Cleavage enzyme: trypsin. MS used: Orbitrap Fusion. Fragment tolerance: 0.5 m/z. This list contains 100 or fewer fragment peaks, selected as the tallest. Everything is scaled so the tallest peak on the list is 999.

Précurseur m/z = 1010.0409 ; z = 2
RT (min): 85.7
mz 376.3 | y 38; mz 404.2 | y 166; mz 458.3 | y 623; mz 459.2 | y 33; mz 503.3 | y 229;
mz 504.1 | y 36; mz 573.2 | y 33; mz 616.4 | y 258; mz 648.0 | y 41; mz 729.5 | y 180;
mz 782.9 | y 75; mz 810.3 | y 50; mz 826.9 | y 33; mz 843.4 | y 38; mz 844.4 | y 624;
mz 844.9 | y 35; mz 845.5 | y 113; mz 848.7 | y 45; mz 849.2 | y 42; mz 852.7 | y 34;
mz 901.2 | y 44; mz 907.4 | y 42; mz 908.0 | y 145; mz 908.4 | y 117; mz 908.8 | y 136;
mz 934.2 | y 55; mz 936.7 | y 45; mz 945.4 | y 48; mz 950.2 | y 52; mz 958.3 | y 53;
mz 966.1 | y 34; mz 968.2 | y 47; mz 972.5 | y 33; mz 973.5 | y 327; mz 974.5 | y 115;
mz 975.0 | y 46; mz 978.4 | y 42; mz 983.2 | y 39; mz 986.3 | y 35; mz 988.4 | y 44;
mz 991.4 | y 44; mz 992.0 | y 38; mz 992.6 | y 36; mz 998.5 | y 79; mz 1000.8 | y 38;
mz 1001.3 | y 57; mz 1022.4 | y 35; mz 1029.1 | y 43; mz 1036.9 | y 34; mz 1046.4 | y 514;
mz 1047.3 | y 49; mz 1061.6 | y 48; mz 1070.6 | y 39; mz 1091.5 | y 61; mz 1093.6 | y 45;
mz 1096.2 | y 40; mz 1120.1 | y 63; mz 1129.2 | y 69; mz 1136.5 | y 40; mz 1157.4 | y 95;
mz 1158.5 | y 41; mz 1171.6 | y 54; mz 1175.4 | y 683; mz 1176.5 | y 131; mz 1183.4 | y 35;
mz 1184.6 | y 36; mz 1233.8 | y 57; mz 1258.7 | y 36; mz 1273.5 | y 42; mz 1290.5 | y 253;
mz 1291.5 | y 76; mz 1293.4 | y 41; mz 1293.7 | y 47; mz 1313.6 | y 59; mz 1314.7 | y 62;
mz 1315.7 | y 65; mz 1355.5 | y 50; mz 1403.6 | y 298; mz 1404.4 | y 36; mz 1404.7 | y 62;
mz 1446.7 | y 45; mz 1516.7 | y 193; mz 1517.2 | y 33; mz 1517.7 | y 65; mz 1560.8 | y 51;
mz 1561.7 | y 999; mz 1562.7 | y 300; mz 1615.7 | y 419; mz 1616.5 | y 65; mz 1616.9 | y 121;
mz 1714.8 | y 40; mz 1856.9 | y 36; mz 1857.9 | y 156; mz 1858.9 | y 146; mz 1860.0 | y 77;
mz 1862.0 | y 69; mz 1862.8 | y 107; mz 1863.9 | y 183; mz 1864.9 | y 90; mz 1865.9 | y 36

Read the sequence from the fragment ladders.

In neutral form, the 2+ precursor at m/z 1010.0409 has a mass of 2018.067 Da.

y ions: C-terminus first, starting mass water plus a proton (19.018):
y ion 458.3: +439.3 = a gap, not read here
y ion 573.2: +114.9 = D
y ion 1046.4: +473.2 = a gap, not read here
y ion 1175.4: +129.0 = E
y ion 1290.5: +115.1 = D
y ion 1403.6: +113.1 = L/I
y ion 1516.7: +113.1 = L/I
y ion 1615.7: +99.0 = V
From the final y ion to the full peptide (MH+): 403.4 = V with the terminal +304.21

b ladder from the N-terminus, baseline proton = 1.007:
b1 404.2: +403.2 = V with the terminal +304.21
b2 503.3: +99.1 = V
b3 616.4: +113.1 = L/I
b4 729.5: +113.1 = L/I
b5 844.4: +114.9 = D
b6 973.5: +129.1 = E
b7 1070.6: +97.1 = P
b8 1171.6: +101.0 = T
b9 1258.7: +87.1 = S
b10 1315.7: +57.0 = G
b11 1446.7: +131.0 = M
b12 1561.7: +115.0 = D
Remainder from the last b ion to MH+ minus water: 439.4 = a gap, not read here

So far the sequence reads (+304.21)-VVLLDEPTSGMD<439.3>, with masses in place of the unread parts. Read L as L or I.

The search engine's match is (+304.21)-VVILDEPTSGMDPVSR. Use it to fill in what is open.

Gap 439.3 -> PVSR (439.254)
The peptide's calculated mass is 2018.068 Da.

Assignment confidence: confident, 99%
Ion assignments: {"376.3": "a1+", "404.2": "b1+", "458.3": "y4+", "459.2": "y4+ 13C", "503.3": "b2+", "573.2": "y5+", "616.4": "b3+", "729.5": "b4+", "844.4": "b5+", "973.5": "b6+", "974.5": "b6+ 13C", "1046.4": "y10+", "1047.3": "y10+ 13C", "1070.6": "b7+", "1157.4": "y11-H2O+", "1171.6": "b8+", "1175.4": "y11+", "1176.5": "y11+ 13C", "1258.7": "b9+", "1273.5": "y12-NH3+", "1290.5": "y12+", "1291.5": "y12+ 13C", "1315.7": "b10+", "1403.6": "y13+", "1446.7": "b11+", "1516.7": "y14+", "1561.7": "b12+", "1562.7": "b12+ 13C", "1615.7": "y15+"}